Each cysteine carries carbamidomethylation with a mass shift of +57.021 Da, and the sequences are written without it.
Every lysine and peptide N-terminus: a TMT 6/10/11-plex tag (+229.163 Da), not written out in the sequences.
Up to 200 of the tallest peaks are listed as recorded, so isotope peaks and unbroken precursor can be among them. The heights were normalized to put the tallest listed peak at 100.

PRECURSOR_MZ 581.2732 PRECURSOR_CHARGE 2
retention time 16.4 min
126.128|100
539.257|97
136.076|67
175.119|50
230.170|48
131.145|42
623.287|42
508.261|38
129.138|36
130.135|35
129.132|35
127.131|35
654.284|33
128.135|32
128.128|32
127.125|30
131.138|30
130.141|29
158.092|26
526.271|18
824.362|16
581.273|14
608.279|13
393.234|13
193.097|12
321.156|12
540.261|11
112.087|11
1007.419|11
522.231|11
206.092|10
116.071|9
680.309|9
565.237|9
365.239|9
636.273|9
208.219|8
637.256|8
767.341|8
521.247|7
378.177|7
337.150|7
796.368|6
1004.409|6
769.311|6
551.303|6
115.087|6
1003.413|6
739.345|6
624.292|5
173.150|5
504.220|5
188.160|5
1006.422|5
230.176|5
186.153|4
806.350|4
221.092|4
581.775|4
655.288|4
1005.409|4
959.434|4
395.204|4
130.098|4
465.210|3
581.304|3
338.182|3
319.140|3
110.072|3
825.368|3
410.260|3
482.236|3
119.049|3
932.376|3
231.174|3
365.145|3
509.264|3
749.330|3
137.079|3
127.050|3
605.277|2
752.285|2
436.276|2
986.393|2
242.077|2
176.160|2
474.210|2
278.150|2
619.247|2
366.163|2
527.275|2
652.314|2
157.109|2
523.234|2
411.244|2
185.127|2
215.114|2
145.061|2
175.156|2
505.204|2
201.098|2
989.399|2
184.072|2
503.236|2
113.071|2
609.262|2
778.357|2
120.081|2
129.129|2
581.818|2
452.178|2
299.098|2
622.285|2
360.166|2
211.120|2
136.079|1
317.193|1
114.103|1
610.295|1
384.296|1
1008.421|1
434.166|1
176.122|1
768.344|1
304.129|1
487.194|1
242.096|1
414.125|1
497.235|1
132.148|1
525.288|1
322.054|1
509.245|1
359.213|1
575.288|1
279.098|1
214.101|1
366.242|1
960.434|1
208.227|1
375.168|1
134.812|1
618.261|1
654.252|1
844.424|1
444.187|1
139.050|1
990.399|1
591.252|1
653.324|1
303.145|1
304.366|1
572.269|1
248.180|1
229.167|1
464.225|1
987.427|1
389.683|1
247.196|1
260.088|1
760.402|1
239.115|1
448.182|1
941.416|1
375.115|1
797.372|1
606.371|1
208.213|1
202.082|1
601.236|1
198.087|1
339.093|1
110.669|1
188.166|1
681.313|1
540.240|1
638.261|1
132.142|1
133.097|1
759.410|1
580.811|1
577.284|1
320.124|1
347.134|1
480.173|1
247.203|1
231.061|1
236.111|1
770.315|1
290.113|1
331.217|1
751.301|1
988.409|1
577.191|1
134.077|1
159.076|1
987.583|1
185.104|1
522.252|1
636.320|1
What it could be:
* YDN[Deamidated]GSGYR: secure
Modifications: deamidation on N3
Formula: C47[13C]4H73N12[15N]O18
Monoisotopic mass: 1160.5301 Da
Error: +1.5 ppm
Backbone bonds with an ion: 7 of 7
Protein: ATP-dependent RNA helicase A (DHX9, Q08211)
Protein positions: 1167-1174
Observed mass: 1160.532 Da
Order not shown by the fragments: none
Fragment ions: 126.13 is reporter, 539.26 is y5, 136.08 is Imm-Y, 175.12 is y1, 230.17 is tag ion, 131.15 is reporter, 623.29 is b3, 508.26 is b2, 129.14 is reporter, 130.14 is reporter, 129.13 is reporter, 127.13 is reporter, 654.28 is y6, 128.14 is reporter, 128.13 is reporter, 127.13 is reporter, 131.14 is reporter, 130.14 is reporter, 158.09 is y1-NH3, 824.36 is b6, 581.27 is prec++, 393.23 is b1, 193.10 is internal GY-CO, 321.16 is y2-NH3, 540.26 is y5 isotope, 112.09 is Imm-R-NH3, 522.23 is y5-NH3, 680.31 is b4, 365.24 is a1, 636.27 is y6-H2O, 637.26 is y6-NH3, 767.34 is b5, 521.25 is y5-H2O, 378.18 is y3-NH3, 796.37 is a6, 769.31 is y7, 739.35 is a5, 624.29 is b3 isotope, 806.35 is b6-H2O, 221.09 is internal GY, 581.78 is prec++ isotope, 655.29 is y6 isotope, 959.43 is a7, 395.20 is y3, 465.21 is y4-NH3, 338.18 is y2, 825.37 is b6 isotope, 482.24 is y4, 231.17 is tag ion isotope, 365.15 is internal GSGY, 509.26 is b2 isotope, 749.33 is b5-H2O, 137.08 is Imm-Y isotope, 127.05 is internal GS-H2O, 605.28 is b3-H2O, 752.29 is y7-NH3, 242.08 is internal N[Deamidated]GS-H2O, 652.31 is a4, 157.11 is y1-H2O, 523.23 is y5-NH3 isotope, 145.06 is internal GS, 184.07 is internal GSG-H2O, 129.13 is reporter, 176.12 is y1 isotope, 768.34 is b5 isotope, 132.15 is reporter isotope, 366.24 is a1 isotope, 960.43 is a7 isotope, 572.27 is prec-H2O++, 464.23 is y4-H2O, 987.43 is b7, 260.09 is internal N[Deamidated]GS, 375.12 is internal DN[Deamidated]GS, 797.37 is a6 isotope, 202.08 is internal GSG, 681.31 is b4 isotope, 638.26 is y6-NH3 isotope, 132.14 is reporter isotope, 231.06 is internal DN[Deamidated], 770.32 is y7 isotope, 751.30 is y7-H2O, 522.25 is y5-H2O isotope

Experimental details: Organism of origin: Homo sapiens. Conditions of this sample: run type: fraction series; material: cells; fraction: 1. Proteins were cut into peptides with trypsin. Tandem mass spectra were obtained on Q Exactive HF by means of HCD fragmentation.